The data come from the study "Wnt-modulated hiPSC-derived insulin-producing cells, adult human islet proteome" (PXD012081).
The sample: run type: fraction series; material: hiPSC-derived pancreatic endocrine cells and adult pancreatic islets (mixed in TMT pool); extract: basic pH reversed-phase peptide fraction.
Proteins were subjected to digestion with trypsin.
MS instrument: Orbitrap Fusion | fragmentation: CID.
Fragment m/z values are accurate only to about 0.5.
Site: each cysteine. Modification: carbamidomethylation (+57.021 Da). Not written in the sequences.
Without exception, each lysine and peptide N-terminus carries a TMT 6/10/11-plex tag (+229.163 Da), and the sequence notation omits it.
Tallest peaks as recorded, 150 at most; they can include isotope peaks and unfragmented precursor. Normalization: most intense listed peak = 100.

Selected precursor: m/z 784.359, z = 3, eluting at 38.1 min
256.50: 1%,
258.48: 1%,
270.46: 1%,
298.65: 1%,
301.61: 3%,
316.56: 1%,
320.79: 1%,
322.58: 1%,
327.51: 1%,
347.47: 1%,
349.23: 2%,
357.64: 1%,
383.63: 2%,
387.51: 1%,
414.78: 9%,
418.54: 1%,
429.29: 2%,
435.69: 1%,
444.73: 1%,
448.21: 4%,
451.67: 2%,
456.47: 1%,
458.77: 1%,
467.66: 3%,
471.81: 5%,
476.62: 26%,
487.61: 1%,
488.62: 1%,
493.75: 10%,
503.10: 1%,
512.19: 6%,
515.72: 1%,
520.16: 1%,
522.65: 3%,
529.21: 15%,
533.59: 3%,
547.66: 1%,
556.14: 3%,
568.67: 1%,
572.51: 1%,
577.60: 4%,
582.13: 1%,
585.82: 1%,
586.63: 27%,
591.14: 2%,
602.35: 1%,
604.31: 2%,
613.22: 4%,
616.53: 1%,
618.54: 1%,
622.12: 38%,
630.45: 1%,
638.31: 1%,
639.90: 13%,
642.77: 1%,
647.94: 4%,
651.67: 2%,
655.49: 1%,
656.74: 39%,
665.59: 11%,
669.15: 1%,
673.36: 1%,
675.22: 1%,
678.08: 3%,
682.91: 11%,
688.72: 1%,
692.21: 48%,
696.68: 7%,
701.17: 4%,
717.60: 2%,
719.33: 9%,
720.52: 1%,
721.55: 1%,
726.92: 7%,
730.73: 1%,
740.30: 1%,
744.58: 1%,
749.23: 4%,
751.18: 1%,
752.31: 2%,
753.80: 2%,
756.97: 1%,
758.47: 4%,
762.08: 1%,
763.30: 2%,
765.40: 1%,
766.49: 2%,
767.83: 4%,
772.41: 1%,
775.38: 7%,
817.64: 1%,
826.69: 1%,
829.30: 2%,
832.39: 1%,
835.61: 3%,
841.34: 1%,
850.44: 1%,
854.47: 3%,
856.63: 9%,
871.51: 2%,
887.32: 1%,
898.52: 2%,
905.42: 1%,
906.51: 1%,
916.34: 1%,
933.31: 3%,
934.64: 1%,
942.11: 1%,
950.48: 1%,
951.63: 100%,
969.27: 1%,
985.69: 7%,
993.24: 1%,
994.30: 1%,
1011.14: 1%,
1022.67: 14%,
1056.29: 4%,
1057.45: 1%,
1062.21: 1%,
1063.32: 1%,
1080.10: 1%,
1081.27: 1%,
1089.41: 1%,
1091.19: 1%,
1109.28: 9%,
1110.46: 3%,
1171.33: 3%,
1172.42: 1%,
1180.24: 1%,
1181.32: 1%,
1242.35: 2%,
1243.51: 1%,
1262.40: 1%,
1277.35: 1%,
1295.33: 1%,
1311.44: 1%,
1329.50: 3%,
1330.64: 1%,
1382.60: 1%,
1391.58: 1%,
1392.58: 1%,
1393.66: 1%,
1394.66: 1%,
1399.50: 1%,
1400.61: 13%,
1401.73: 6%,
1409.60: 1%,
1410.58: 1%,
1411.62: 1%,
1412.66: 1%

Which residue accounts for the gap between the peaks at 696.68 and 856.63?
That is a gap of 159.95, so it matches cysteine (C) with carbamidomethylation (residue mass 160.03).

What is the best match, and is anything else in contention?
ALGPAGCEADASAPATCAEM[+15.9949]R (firm)

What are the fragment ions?
y7 854.47, y8 951.63, y8++ 476.62, y9 1022.67, b2 414.78, b6 696.68, b7 856.63, b8 985.69, b9++ 529.21, b10++ 586.63, b11++ 622.12, b12++ 665.59, b13 1400.61, b13++ 701.17, b16++ 835.61, b10-H2O++ 577.60, b11-H2O++ 613.22, b12-H2O++ 656.74, b13-H2O++ 692.21, b13 13C 1401.73

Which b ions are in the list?
b2, b6, b7, b8, b9, b10, b11, b12, b13 and b16.

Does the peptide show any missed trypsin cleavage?
No.

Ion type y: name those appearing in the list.
y7, y8 and y9.

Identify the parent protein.
Agrin (AGRN, O00468), residues 885 to 905.